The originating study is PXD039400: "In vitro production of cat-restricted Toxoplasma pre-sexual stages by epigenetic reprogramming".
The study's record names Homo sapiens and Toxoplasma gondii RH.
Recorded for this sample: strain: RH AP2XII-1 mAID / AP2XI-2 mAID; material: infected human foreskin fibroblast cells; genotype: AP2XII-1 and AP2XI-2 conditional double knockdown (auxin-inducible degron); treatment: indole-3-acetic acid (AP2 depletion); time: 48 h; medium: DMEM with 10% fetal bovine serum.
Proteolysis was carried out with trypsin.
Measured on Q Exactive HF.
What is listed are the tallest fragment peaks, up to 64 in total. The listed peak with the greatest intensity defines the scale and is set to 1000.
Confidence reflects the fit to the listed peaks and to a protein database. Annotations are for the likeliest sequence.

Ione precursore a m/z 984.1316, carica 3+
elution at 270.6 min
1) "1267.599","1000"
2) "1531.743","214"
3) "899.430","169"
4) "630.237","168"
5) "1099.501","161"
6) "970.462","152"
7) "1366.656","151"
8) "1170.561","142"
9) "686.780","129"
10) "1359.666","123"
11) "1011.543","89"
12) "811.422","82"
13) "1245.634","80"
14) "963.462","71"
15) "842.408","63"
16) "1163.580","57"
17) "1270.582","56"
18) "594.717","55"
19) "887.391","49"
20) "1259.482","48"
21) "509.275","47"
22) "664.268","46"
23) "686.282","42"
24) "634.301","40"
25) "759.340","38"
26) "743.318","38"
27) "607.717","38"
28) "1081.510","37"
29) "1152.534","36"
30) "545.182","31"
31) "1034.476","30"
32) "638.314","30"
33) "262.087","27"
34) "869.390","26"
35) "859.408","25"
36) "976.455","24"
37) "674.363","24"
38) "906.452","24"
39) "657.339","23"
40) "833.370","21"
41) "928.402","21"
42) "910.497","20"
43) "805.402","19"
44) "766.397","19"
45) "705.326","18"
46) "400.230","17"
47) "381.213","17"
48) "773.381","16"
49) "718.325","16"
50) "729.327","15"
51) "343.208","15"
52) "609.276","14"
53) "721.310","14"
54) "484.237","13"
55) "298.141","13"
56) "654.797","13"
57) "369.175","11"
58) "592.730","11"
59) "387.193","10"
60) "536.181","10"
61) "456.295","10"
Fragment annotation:
y11	1267.60
y12	1366.66
y10	1170.56
y11²⁺	634.30
y10-H2O	1152.53
b15-H2O²⁺	833.37
y8-NH3	928.40
b7	729.33
b12-NH3²⁺	654.80
y3	387.19
Best candidate: [Gln->pyro-Glu]-QTPGM[Oxidation]KSPEEQLVC[Carbamidomethyl]VPPQEAFPNDPR
Assignment confidence: 0.60
Lower-ranked matches: n/a